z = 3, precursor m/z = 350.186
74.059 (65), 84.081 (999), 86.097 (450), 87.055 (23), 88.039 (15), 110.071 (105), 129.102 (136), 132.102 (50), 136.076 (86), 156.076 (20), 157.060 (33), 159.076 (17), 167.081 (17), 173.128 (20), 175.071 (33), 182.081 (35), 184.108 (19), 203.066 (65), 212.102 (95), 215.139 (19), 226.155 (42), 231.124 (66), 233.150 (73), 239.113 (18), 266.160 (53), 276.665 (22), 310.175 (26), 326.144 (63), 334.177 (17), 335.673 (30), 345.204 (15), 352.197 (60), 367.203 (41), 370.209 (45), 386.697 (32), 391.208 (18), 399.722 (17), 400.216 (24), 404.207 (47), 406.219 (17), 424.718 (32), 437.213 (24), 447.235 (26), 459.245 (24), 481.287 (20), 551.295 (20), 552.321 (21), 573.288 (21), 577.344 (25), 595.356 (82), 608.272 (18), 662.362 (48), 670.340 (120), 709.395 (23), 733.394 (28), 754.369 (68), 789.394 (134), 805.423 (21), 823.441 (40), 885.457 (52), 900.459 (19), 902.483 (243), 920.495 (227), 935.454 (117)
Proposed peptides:
#1 LSDASKHKY	confident, 99%
Chemical formula: C46H73N13O15; Calculated mass: 1047.5349 Da; Intensity explained: 46%; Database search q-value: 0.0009; Protein: AF4/FMR2 family member 3 (AFF3, P51826); Protein positions: 883-891; Species: Homo sapiens; Observed mass: 1047.536 Da; Order not shown by the fragments: S5-K6
Labelled peaks:
74.059 65 ?
84.081 999 imm(K-NH3)
86.097 450 imm(L/I)
87.055 23 ?
88.039 15 imm(D)
110.071 105 imm(H)
129.102 136 ?
132.102 50 ?
136.076 86 imm(Y)
156.076 20 ?
157.060 33 ?
159.076 17 ?
167.081 17 ?
173.128 20 a2
175.071 33 ?
182.081 35 y1
184.108 19 ?
203.066 65 ?
212.102 95 ?
215.139 19 ?
226.155 42 ?
231.124 66 ?
233.150 73 ?
239.113 18 ?
266.160 53 ?
276.665 22 ?
310.175 26 y2
326.144 63 ?
334.177 17 ?
335.673 30 ?
345.204 15 ?
352.197 60 ?
367.203 41 y6 2+
370.209 45 ?
386.697 32 ?
391.208 18 ?
399.722 17 ?
400.216 24 ?
404.207 47 ?
406.219 17 ?
424.718 32 y7 2+
437.213 24 ?
447.235 26 y3
459.245 24 ?
481.287 20 int. SKHK
551.295 20 ?
552.321 21 ?
573.288 21 ?
577.344 25 ?
595.356 82 ?
608.272 18 ?
662.362 48 y5
670.340 120 ?
709.395 23 ?
733.394 28 y6
754.369 68 ?
789.394 134 ?
805.423 21 ?
823.441 40 ?
885.457 52 ?
900.459 19 ?
902.483 243 ?
920.495 227 ?
935.454 117 y8
Looks chimeric with: KPNNPKHTL [z=3] - y1 132.102 | b2 226.155 | y2 233.150 | y3 370.209 | b5 551.295 | y5 595.356 | y6 709.395 | y7 823.441 | y8 920.495

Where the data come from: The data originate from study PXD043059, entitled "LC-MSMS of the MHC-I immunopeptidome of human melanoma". Organism: Homo sapiens. Sample details: extract: MHC class I immunoprecipitated peptides. The experiment did not involve protease digestion of the sample. The peptides were measured on orbitrap.